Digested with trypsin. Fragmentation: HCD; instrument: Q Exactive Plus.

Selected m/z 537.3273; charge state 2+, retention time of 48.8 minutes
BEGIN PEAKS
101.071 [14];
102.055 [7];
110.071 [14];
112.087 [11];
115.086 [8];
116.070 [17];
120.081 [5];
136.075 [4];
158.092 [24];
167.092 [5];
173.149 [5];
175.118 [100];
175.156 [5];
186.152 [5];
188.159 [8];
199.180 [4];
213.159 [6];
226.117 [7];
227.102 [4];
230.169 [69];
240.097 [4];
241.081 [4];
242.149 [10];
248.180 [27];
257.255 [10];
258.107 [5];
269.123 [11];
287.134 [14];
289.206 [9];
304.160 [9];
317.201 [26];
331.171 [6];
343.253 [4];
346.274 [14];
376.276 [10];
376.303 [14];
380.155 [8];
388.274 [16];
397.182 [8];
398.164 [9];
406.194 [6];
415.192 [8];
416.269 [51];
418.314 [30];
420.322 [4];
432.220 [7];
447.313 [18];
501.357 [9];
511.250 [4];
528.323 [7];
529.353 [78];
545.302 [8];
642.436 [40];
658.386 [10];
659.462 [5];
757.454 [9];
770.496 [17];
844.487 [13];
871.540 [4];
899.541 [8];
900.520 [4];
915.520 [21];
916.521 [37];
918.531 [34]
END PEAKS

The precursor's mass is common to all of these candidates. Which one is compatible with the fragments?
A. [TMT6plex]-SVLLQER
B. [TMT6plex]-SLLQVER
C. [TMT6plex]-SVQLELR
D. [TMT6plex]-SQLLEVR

A
Counting the matched b and y ions gives 12 for A, 6 for B, 6 for C and 4 for D.

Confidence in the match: 0.99
Peak identities:
- y1, 175.118
- y2, 304.160
- y3, 432.220
- y4, 545.302
- y5, 658.386
- y6, 757.454
- b1, 317.201
- b2, 416.269
- b3, 529.353
- b4, 642.436
- b5, 770.496
- b6, 899.541
- y1-NH3, 158.092
- y2-NH3, 287.134
- y3-NH3, 415.192
- a1, 289.206
- a2, 388.274
- a3, 501.357
- a6, 871.540
- precursor-H2O^2+, 528.323
- VL internal, 213.159
- QE-H2O internal, 240.097
- LQ internal, 242.149
- QE internal, 258.107
- immonium Q, 101.071
- immonium E, 102.055
- immonium R-NH3, 112.087
- tag ion, 230.169